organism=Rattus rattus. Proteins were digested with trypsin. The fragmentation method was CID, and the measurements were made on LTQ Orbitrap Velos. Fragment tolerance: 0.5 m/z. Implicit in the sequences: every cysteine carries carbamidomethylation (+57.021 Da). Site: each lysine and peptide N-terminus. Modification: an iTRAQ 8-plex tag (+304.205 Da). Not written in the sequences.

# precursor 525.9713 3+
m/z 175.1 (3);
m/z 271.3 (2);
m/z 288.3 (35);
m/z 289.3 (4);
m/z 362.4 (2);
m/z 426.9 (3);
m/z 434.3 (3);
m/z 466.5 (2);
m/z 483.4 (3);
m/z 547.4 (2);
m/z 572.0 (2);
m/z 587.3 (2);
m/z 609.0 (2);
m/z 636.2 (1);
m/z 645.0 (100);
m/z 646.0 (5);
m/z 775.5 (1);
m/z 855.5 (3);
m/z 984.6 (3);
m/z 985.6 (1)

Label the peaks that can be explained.
y(1) +R (175.1) | y(2) +L (288.3) | b(1) +E (434.3) | b(4) +LVE (775.5) | b(7)++ +RLE (587.3) | b(8)++ +D (645.0) | y(2)-NH3 (271.3)

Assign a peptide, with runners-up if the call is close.
ELVERLEDLR, probability 99%

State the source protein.
Calcium uniporter protein (Mcu, A6K3V1, Rattus norvegicus), residues 201 to 210.

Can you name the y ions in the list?
y1 and y2.

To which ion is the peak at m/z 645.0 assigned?
m/z 645.0 = b(8)++; the first 8 residues (ELVERLED), charge 2+.